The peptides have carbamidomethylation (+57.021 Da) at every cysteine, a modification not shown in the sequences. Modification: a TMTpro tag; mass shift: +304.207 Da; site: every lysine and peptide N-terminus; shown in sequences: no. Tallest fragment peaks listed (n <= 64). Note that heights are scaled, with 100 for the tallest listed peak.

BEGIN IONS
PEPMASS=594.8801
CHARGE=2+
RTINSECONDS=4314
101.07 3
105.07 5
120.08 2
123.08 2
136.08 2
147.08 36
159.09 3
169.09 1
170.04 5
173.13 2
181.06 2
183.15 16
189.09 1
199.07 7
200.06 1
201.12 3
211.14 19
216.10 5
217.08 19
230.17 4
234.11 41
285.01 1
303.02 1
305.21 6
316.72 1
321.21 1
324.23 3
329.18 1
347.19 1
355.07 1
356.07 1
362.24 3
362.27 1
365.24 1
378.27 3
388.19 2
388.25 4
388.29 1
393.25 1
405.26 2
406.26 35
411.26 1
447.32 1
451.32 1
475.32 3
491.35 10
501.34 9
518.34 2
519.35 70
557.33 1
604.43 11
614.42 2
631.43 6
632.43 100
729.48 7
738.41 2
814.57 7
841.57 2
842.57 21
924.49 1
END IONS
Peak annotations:
y1 147.08
y2 234.11
y3 347.19
y5 557.33
b1 406.26
b2 519.35
b3 632.43
b4 729.48
b5 842.57
y2-H2O 216.10
y2-NH3 217.08
y3-H2O 329.18
b2-H2O 501.34
b3-H2O 614.42
a1 378.27
a2 491.35
a3 604.43
a5 814.57
int(IS-CO) 173.13
int(IP-CO) 183.15
int(IS) 201.12
int(IP) 211.14
int(IIP) 324.23
int(PLIS) 411.26
immonium Q 101.07
whole tag 305.21
Possible sequences:
* TIIPLISQ, probability 0.99
Modified residues: only the fixed ones
Elemental formula: C49[13C]7H98N10[15N]2O15
Explained intensity: 85%
Bonds covered: 7 of 7
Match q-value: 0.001
Organism: Homo sapiens
Measured neutral mass: 1187.746 Da
Termini: one end was not made by the enzyme
Residues whose order the peaks leave open: none

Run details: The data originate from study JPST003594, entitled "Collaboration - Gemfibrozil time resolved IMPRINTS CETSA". Taxonomy: Homo sapiens. Sample conditions: strain: PC3; fraction: 17. For digestion, trypsin was used. The measurements used Q Exactive as the mass spectrometer and HCD for fragmentation.